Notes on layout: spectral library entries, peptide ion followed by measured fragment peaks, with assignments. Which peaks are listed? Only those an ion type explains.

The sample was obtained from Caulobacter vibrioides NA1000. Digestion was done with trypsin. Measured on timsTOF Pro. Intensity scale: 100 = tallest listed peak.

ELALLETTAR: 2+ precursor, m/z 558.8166
215.139 11 a2
227.173 1 internal LL
243.133 4 b2
296.160 10 b3-H2O
314.171 15 b3
326.169 2 internal LET-H2O
344.183 3 internal LET
347.205 5 y3
356.218 2 internal LLE
399.262 2 a4
409.244 9 b4-H2O
427.257 5 b4
431.225 1 y4-NH3
448.251 29 y4
522.328 4 b5-H2O
540.338 2 b5
577.294 83 y5
651.367 1 b6-H2O
672.368 4 y6-H2O
673.354 2 y6-NH3
690.378 100 y6
785.451 2 y7-H2O
803.463 43 y7
857.469 2 y8-NH3
874.499 51 y8
987.581 1 y9
Confidence: confident

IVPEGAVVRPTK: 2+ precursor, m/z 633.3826
355.161 9 internal PEGA
483.307 1 y4-H2O
509.799 1 b10++
518.297 1 y10-H2O++
553.294 1 internal PEGAVV
568.329 1 y11-NH3++
600.382 6 y5
699.454 5 y6
770.485 3 y7
827.509 15 y8
956.542 6 y9
1053.608 100 y10
1265.757 9 p
Confidence: confident